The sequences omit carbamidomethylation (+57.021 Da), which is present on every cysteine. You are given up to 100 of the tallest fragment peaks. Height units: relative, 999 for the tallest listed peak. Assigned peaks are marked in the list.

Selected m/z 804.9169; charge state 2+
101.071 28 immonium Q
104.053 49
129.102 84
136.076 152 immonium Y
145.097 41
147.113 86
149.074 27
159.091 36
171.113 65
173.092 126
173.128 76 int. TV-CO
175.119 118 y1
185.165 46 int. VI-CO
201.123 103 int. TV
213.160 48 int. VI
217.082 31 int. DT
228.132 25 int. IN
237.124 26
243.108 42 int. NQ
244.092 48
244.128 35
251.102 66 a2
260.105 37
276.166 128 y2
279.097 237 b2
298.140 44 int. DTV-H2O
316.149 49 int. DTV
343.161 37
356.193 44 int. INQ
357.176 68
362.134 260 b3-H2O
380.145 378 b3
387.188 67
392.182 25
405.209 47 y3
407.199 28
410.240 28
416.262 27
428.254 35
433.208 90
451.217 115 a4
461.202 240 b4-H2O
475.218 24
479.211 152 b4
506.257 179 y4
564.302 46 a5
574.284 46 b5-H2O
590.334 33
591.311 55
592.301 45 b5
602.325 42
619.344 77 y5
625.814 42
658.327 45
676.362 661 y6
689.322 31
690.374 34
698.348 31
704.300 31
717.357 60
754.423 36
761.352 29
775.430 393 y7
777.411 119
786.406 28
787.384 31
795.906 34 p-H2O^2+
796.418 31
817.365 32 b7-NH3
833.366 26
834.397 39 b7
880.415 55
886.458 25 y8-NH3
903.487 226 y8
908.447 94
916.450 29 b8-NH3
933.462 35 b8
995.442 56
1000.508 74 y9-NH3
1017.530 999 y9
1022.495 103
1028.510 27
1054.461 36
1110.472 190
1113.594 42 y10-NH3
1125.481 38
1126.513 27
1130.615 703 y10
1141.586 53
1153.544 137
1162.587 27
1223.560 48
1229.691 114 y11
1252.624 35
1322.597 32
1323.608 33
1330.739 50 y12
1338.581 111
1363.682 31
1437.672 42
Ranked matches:
- YDTVINQVGITETR (99%)
Modified residues: none; Monoisotopic mass: 1607.8155 Da; Precursor error: +2.3 ppm; Bond coverage: 12 of 13; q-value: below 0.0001; Precursor neutral mass: 1607.819 Da; Order not shown by the fragments: Y1-D2
Likely co-fragmented peptide: LGADVMNMSVGNSSVK [z=2] - y1 at 147.113, b2 at 171.113, b4 at 357.176, y6 at 591.311, y7 at 690.374, y8 at 777.411, y9 at 908.447, y10 at 1022.495

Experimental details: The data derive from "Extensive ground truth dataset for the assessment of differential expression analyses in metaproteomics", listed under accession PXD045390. Digested with trypsin. The mass spectrometer used was Orbitrap Exploris 480, with HCD as the fragmentation method.